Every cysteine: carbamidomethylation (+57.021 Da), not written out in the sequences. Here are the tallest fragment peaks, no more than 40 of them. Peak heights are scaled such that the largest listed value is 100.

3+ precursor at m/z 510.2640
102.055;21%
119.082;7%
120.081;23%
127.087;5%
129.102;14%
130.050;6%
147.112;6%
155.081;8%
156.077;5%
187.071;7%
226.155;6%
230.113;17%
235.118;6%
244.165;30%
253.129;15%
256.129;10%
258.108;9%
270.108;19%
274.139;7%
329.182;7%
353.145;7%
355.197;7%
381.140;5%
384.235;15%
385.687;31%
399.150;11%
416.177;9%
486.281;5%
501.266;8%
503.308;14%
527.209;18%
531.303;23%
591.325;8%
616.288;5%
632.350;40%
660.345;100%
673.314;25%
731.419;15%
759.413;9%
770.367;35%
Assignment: RVAGFEVPGDEQPK
P(correct): 99%
Formula: C67H105N19O22; Cleavages seen: 9 of 13; Protein match: Phycobilisome rod-core linker polypeptide (Synpcc7942_2030, Q31LK9); Protein positions: 16-29; Measured neutral mass: 1527.770 Da; Peptide ends: one end was not made by the enzyme; Order taken from the database: R1-G4, E11-Q12
Fragment matches:
102.055;21% [immonium E]
119.082;7% [n/a]
120.081;23% [b2-NH3²⁺]
127.087;5% [int. PG-CO]
129.102;14% [y1-H2O]
130.050;6% [n/a]
147.112;6% [y1]
155.081;8% [int. PG]
156.077;5% [n/a]
187.071;7% [n/a]
226.155;6% [y2-H2O]
230.113;17% [int. EQ-CO]
235.118;6% [n/a]
244.165;30% [y2]
253.129;15% [n/a]
256.129;10% [n/a]
258.108;9% [int. EQ]
270.108;19% [int. PGD]
274.139;7% [n/a]
329.182;7% [n/a]
353.145;7% [n/a]
355.197;7% [y3-NH3]
381.140;5% [n/a]
384.235;15% [b4]
385.687;31% [y7²⁺]
399.150;11% [int. PGDE]
416.177;9% [n/a]
486.281;5% [n/a]
501.266;8% [y4]
503.308;14% [a5]
527.209;18% [int. PGDEQ]
531.303;23% [b5]
591.325;8% [n/a]
616.288;5% [y5]
632.350;40% [a6]
660.345;100% [b6]
673.314;25% [y6]
731.419;15% [a7]
759.413;9% [b7]
770.367;35% [y7]

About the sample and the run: The origin of the sample is Synechococcus elongatus PCC 7942 = FACHB-805. Conditions of this sample: strain: PCC 7942; material: isolated thylakoid membranes; genotype: wild type; medium: BG11; treatment: growth light (40 µmol photons m-2 s-1); time: 14 days. Cleaved with trypsin. The measurements were made on Q Exactive.